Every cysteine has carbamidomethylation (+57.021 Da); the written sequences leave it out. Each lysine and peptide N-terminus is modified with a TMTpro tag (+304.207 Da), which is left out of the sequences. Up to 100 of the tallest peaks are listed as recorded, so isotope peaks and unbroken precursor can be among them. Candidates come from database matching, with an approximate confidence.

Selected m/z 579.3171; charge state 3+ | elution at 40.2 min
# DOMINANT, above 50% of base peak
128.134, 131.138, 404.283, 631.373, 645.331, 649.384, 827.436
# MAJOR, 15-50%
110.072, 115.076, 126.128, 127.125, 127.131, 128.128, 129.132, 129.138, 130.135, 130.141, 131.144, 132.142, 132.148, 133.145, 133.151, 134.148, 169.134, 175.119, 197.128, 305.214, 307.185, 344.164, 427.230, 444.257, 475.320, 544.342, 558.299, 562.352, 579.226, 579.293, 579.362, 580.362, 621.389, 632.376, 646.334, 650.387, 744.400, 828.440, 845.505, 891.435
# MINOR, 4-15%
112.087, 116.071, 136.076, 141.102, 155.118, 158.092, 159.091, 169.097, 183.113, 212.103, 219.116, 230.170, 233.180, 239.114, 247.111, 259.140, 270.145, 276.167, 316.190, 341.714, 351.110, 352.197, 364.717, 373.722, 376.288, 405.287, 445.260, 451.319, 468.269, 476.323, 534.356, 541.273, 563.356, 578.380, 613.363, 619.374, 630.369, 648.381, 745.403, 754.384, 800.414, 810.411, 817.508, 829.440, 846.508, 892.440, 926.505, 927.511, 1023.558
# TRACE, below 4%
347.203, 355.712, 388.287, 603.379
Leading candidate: VASSPVM[+15.9949]VSNPATR
How sure: very strong
Modifications: oxidation on M7
Calculated monoisotopic mass: 1734.9259 Da
Explained intensity: 83%
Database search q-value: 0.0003
Measured neutral mass: 1734.929 Da
Annotation:
112.087  imm(R-NH3)
126.128  reporter
127.125  reporter
127.131  reporter
128.128  reporter
128.134  reporter
129.132  reporter
129.138  reporter
130.135  reporter
130.141  reporter
131.138  reporter
131.144  reporter
132.142  reporter
132.148  reporter
133.145  reporter
133.151  reporter
134.148  reporter
141.102  int(PA-CO)
158.092  y1-NH3
169.097  int(PA)
169.134  int(PV-CO)
175.119  y1
197.128  int(PV)
212.103  int(NP)
219.116  int(VM[+15.9949]-CO)
247.111  int(VM[+15.9949])
259.140  y2-NH3
270.145  int(PAT)
276.167  y2
305.214  cleaved tag
344.164  int(PVM[+15.9949])
347.203  y3
376.288  a1
404.283  b1
405.287  b1 isotope
427.230  y4-NH3
444.257  y4
445.260  y4 isotope
475.320  b2
476.323  b2 isotope
534.356  a3
541.273  y5-NH3
544.342  b3-H2O
558.299  y5
562.352  b3
563.356  b3 isotope
621.389  a4
631.373  b4-H2O
632.376  b4-H2O isotope
645.331  y6
646.334  y6 isotope
649.384  b4
650.387  b4 isotope
744.400  y7
745.403  y7 isotope
817.508  a6
827.436  y8-CH4SO
828.440  y8-CH4SO isotope
829.440  y8-CH4SO 2nd isotope
845.505  b6
846.508  b6 isotope
891.435  y8
892.440  y8 isotope
926.505  y9-CH4SO
927.511  y9-CH4SO isotope
1023.558  y10-CH4SO

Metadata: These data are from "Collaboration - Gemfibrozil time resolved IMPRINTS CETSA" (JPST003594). The sample under study is from Homo sapiens. Digestion protease: trypsin. Spectra were recorded on Q Exactive using HCD fragmentation.